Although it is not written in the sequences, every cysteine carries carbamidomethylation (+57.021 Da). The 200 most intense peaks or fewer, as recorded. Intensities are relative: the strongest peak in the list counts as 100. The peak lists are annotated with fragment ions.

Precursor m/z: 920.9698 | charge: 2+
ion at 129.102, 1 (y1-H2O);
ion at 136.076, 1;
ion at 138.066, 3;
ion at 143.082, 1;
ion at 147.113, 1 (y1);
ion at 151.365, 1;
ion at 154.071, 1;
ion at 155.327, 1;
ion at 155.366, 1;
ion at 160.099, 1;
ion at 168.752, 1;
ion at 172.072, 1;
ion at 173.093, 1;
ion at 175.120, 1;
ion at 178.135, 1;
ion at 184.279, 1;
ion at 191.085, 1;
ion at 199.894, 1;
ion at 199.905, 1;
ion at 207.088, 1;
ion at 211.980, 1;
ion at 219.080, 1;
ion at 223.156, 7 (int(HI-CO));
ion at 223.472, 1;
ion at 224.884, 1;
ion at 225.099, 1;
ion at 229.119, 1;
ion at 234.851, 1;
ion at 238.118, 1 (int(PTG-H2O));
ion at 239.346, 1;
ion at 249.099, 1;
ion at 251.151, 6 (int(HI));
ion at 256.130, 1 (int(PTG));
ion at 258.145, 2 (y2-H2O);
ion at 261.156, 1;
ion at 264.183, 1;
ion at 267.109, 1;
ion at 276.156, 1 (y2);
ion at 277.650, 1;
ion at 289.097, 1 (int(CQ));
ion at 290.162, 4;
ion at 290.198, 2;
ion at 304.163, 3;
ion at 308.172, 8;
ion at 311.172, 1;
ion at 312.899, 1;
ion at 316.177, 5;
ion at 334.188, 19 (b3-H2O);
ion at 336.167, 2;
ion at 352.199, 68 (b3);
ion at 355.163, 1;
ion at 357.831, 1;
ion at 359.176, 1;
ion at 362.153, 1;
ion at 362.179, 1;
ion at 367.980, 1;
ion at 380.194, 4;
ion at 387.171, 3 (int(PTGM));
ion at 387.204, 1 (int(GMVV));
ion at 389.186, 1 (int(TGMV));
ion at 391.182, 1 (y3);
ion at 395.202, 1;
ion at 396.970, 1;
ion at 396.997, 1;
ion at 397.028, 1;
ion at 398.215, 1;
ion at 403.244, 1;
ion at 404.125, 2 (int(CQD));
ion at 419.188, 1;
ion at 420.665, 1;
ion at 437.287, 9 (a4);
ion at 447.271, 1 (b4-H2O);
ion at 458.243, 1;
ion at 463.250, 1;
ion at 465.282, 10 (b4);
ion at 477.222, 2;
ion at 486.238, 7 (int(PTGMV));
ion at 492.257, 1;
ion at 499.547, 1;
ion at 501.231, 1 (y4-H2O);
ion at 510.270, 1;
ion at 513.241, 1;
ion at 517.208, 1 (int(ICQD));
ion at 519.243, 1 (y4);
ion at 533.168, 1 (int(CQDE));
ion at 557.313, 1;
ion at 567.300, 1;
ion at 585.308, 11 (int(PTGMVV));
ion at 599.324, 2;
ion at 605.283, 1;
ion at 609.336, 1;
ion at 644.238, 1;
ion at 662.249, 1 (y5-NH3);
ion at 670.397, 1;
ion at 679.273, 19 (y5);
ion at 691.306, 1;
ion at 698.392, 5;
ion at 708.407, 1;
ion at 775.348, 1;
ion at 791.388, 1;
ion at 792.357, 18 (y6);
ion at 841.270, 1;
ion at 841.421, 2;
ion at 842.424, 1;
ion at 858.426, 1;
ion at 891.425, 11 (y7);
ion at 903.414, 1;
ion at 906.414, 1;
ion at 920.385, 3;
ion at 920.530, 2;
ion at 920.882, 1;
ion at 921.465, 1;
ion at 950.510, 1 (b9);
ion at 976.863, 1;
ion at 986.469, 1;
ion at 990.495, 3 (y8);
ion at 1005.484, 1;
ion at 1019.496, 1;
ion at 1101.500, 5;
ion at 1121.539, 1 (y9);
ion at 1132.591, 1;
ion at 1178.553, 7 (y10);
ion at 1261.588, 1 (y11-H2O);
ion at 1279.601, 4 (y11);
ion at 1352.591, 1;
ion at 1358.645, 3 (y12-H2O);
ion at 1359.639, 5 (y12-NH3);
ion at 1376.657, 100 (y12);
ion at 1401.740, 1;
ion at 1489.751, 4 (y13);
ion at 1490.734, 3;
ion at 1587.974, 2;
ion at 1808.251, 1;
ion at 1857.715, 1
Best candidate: LTHIPTGMVVICQDEK
ID confidence: 99%
Mods: only the fixed ones
Chemical formula: C79H133N21O25S2
Calculated mass: 1839.9223 Da
Error: +1.5 ppm
Bonds covered: 13 of 15
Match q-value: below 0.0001
Stretches of unproven order: L1-H3

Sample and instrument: Sample details: organism: Treponema phagedenis; material: cell pellet. Proteins were subjected to digestion with trypsin. Measurements were performed with Q Exactive as the instrument.